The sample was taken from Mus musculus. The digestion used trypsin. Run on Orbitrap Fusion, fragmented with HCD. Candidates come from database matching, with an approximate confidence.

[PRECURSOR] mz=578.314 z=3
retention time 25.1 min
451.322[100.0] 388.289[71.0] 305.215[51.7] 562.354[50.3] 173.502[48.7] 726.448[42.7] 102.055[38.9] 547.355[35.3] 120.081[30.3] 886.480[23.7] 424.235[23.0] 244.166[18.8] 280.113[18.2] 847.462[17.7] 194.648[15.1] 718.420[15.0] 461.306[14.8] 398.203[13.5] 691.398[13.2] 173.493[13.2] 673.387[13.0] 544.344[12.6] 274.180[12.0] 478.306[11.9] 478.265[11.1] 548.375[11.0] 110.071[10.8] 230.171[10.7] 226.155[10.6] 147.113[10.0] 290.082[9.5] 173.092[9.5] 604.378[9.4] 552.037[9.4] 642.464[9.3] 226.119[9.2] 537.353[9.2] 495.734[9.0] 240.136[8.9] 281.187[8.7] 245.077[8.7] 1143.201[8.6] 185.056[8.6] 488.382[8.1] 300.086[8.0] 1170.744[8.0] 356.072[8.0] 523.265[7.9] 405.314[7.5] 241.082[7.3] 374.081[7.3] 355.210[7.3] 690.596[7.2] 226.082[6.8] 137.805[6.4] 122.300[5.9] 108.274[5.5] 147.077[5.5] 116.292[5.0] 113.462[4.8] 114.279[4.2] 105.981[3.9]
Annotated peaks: 451.322 [y1 +K(+304.21)], 726.448 [y3 +FQ], 886.480 [y4 +C(+57.02)], 547.355 [b2 +NK(+304.21)], 274.180 [b2++], 604.378 [b3 +G], 718.420 [b4 +N], 847.462 [b5 +E], 424.235 [b5++], 562.354 [y2-NH3], 495.734 [b6-NH3++], 102.055 [imm. E], 120.081 [imm. F], 305.215 [tag ion]
Top candidate: NK(+304.21)GNEC(+57.02)FQK(+304.21)
Estimated confidence: confident, 99%
Modified residues: a TMTpro tag on K2, carbamidomethylation on C6 and a TMTpro tag on K9 | Monoisotopic mass: 1731.9223 Da | Explained intensity: 45% | Bonds covered: 6 of 8 | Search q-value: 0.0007 | Source protein: Stress-induced-phosphoprotein 1 (Stip1, Q60864) | Residues: 365-373 | Precursor neutral mass: 1731.920 Da | Order not fixed by the main ion series: N1-K2, F7-Q8